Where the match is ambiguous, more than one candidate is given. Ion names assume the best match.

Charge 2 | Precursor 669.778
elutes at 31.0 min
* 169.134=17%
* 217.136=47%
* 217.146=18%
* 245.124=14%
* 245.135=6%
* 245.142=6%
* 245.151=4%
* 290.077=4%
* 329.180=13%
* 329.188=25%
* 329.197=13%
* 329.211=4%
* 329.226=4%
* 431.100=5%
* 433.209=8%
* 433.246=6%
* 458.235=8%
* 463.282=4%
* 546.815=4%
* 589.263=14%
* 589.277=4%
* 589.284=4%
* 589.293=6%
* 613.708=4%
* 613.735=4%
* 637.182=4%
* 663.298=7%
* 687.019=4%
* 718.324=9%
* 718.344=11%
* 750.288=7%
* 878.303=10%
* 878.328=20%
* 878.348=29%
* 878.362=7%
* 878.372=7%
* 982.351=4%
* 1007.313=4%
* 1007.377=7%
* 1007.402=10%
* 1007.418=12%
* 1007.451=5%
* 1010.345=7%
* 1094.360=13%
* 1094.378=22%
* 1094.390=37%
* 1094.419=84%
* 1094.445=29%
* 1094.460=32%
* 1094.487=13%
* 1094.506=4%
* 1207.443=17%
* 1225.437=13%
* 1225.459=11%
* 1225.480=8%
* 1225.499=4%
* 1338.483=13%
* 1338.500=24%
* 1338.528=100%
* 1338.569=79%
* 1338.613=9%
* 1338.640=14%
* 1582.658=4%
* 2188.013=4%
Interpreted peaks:
329.20: y3 +PGR
458.24: y4 +E
589.28: y5 +M
718.32: y6 +E
878.35: y7 +C[Carbamidomethyl]
1007.40: y8 +E
1094.42: y9 +S
1225.46: y10 +M
245.14: b2 +IM
750.29: b6
1010.35: b8 +ME
1207.44: y10-H2O
217.14: a2
Best match: IMSEC[Carbamidomethyl]EMEPGR
Confidence in the match: confident
Not ruled out: none
Modified residues: carbamidomethylation on C5 | Chemical formula: C52H87N15O20S3 | Matched intensity: 26%

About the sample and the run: Origin (species): Gossypium hirsutum. Alkaline protein extraction and acid precipitation, then 0.34 M phosphoric acid in 95% ethanol gossypol removal. Filter-based trypsin digestion. Nano-LC C18, 75 min gradient, TripleTOF 6600 data-dependent acquisition, top 30 precursors. The sample: material: cottonseed meal protein isolate; treatment: gossypol removal (phosphoric acid in ethanol). For digestion, trypsin was used. For these measurements the instrument was TripleTOF 6600.